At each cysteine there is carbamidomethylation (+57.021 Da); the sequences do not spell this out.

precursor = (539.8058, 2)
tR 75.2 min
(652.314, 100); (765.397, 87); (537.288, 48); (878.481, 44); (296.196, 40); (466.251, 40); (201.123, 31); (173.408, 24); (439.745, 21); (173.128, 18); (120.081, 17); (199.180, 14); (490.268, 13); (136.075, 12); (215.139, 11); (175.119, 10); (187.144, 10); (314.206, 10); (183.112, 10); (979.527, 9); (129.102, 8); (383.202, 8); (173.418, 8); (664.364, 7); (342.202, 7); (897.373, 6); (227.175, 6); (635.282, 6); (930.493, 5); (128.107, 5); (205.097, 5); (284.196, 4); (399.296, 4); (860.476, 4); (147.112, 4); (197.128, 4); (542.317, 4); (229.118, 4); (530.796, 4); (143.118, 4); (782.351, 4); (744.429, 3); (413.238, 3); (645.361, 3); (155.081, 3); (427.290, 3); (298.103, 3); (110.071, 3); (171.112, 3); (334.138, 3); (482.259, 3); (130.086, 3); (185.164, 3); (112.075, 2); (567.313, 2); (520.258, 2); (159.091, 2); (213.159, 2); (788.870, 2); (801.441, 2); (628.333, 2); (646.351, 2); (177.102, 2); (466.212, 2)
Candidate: VTIIDAPGHR [high, 99%]
Modified residues: none; Chemical formula: C47H79N15O14; Calculated mass: 1077.5931 Da; Error: +3.7 ppm; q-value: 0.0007; Measured neutral mass: 1077.597 Da; Specificity: one end was not made by the enzyme; Order not fixed by the main ion series: P7-H9
Peak identities:
175.12  y1
466.25  y4
537.29  y5
652.31  y6
765.40  y7
383.20  y7²⁺
878.48  y8
439.75  y8²⁺
979.53  y9
490.27  y9²⁺
201.12  b2
314.21  b3
427.29  b4
542.32  b5
520.26  y5-NH3
635.28  y6-NH3
860.48  y8-H2O
183.11  b2-H2O
296.20  b3-H2O
173.13  a2
399.30  a4
530.80  prec-H2O²⁺
155.08  internal PG
187.14  internal TI-CO
197.13  internal TI-H2O
199.18  internal II-CO
215.14  internal TI
227.18  internal II
229.12  internal ID
342.20  internal IID
413.24  internal IIDA
110.07  imm. H

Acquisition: Sample from Homo sapiens. Proteolysis was carried out with trypsin. Precursors were fragmented using HCD; instrument: Orbitrap Fusion.